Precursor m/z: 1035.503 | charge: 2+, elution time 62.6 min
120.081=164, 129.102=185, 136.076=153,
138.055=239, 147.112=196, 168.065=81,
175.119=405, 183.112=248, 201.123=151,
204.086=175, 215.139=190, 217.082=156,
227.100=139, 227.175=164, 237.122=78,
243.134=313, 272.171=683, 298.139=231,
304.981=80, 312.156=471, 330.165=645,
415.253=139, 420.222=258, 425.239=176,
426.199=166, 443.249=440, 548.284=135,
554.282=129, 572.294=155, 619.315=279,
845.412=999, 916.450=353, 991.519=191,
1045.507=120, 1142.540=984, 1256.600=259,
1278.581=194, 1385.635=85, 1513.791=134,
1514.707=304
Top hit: LSELLEENPEAPEAQSWK - 98%
Mods: none; Calculated mass: 2068.9953 Da; Backbone bonds with an ion: 13 of 17; Protein match: Dystonin (Dst, Q91ZU6); Location: 4510-4527; Neutral mass: 2068.991 Da; Residues whose order the peaks leave open: L1-S2, L5-E6, P12-E13, S16-W17
Marked peaks:
120.081=164 "?", 129.102=185 "y1-H2O", 136.076=153 "?",
138.055=239 "?", 147.112=196 "y1", 168.065=81 "?",
175.119=405 "?", 183.112=248 "b2-H2O", 201.123=151 "b2",
204.086=175 "?", 215.139=190 "int(EL-CO)", 217.082=156 "int(SE)",
227.100=139 "int(PE)", 227.175=164 "int(LL)", 237.122=78 "?",
243.134=313 "int(EL)", 272.171=683 "?", 298.139=231 "int(PEA)",
304.981=80 "?", 312.156=471 "b3-H2O", 330.165=645 "b3",
415.253=139 "a4", 420.222=258 "y3", 425.239=176 "b4-H2O",
426.199=166 "int(PEAQ)", 443.249=440 "b4", 548.284=135 "y4",
554.282=129 "?", 572.294=155 "?", 619.315=279 "y5",
845.412=999 "y7", 916.450=353 "y8", 991.519=191 "?",
1045.507=120 "y9", 1142.540=984 "y10", 1256.600=259 "y11",
1278.581=194 "?", 1385.635=85 "y12", 1513.791=134 "?",
1514.707=304 "?"

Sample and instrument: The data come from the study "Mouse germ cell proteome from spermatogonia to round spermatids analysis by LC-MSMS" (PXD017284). The sample under study is from Mus musculus. Recorded for this sample: material: male germ cells; time: round spermatids; fraction: fraction 1. For digestion, trypsin was used. Mass spectrometer Q Exactive HF, fragmentation HCD.